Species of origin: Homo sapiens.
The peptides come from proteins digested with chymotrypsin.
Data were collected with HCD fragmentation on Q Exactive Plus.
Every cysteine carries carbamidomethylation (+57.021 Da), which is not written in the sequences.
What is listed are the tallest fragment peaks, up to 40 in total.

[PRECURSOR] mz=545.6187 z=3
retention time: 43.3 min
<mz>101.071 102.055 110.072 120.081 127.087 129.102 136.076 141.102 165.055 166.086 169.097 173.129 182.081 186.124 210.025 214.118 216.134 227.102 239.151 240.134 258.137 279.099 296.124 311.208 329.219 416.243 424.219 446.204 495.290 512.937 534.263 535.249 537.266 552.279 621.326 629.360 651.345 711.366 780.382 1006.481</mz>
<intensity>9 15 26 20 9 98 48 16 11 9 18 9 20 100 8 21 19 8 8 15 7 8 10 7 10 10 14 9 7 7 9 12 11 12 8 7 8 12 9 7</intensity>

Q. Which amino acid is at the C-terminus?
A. Tyrosine (Y).

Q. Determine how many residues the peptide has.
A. 14 residues long.

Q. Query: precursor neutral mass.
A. Using (m/z − 1.00728) × 3, the mass is 1633.834 Da.

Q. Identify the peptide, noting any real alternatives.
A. NVSKLSPEEVQKNY (0.99)

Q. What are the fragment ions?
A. Imm-Q = 101.071 | Imm-E = 102.055 | Imm-Y = 136.076 | y1 = 182.081 | a2 = 186.124 | b2 = 214.118 | internal SK = 216.134 | internal PE = 227.102 | y2-NH3 = 279.099 | y2 = 296.124 | internal SKL-H2O = 311.208 | internal SKL = 329.219 | y3 = 424.219 | y4-H2O = 534.263 | y4-NH3 = 535.249 | y4 = 552.279 | b6 = 629.360 | y5 = 651.345 | y12++ = 711.366 | y6 = 780.382 | y8 = 1006.481

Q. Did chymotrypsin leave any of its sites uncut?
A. Yes, 1; the enzyme did not cut after L5.

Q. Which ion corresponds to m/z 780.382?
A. That's y6 at m/z 780.382, in other words the last 6 residues (EVQKNY), charge 1+.

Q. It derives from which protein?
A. Mitochondrial import inner membrane translocase subunit TIM16 (PAM16, Q9Y3D7), residues 64 to 77 (shared; other genes: 1).